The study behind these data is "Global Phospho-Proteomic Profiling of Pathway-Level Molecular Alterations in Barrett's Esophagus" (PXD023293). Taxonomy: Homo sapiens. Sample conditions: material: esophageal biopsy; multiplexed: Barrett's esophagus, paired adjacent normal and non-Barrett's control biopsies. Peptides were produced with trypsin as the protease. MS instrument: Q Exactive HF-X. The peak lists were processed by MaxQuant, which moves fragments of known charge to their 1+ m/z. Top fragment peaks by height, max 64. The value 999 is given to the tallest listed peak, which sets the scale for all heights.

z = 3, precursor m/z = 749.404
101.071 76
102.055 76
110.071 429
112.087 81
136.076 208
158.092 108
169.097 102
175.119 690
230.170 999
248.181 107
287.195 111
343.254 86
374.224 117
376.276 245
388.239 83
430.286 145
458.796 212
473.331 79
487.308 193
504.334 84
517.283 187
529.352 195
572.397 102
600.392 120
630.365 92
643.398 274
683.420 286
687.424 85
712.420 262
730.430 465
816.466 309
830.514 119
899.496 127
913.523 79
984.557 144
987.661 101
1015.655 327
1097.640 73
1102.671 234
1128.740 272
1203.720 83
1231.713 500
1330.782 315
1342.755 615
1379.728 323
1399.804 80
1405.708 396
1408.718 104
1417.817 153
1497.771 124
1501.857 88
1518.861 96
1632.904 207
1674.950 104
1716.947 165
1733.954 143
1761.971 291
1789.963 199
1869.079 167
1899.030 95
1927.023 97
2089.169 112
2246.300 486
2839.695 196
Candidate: (tmt)-LSVNSVTAGDYSRPLHIST (likely)
Precursor neutral mass: 2245.190 Da
Peak assignments: {"b_1": 343.25, "b_2": 430.29, "b_3": 529.35, "b_4": 643.40, "b_5": 730.43, "b_15": 1789.96, "b_16": 1927.02, "y_1-H2O": 102.06, "b_5-H2O": 712.42, "b_7-NH3": 913.52, "b_8-NH3": 984.56, "b_12-H2O": 1405.71, "a_15": 1761.97, "a_16": 1899.03, "imm(H)": 110.07, "imm(R-NH3)": 112.09, "imm(Y)": 136.08, "intact tag": 230.17}